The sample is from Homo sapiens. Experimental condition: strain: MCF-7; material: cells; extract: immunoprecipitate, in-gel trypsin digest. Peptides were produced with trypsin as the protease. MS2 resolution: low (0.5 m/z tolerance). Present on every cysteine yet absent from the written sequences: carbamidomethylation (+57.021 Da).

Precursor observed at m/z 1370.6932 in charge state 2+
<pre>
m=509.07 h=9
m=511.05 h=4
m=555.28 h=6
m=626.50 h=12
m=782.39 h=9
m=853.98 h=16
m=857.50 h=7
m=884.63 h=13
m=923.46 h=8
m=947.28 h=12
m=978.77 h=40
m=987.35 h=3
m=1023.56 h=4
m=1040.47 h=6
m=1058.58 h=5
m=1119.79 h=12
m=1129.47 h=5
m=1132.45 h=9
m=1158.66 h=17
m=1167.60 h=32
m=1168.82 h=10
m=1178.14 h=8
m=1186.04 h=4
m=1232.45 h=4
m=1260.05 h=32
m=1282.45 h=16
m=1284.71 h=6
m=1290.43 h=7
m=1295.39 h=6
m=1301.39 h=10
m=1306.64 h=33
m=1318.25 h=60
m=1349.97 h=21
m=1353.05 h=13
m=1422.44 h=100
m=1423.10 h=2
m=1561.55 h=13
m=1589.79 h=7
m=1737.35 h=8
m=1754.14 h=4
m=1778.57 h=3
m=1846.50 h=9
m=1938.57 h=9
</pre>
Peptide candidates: {"YDQPGNSSLENLPPVAASIEQLLER": 0.90}
PTMs: none; Formula: C119H190N32O42; Theoretical neutral mass: 2739.3715 Da; Precursor mass error: +0.1 ppm; Share of listed intensity explained: 39%; Bonds covered: 5 of 24; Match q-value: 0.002; Precursor neutral mass: 2739.372 Da
What each peak is: 987.35: y(8); 1040.47: y(9)-H2O; 1058.58: y(9); 1129.47: y(10); 1158.66: y(22)-H2O^2; 1167.60: y(22)^2; 1301.39: b(12)-NH3; 1318.25: b(12); 1422.44: y(13)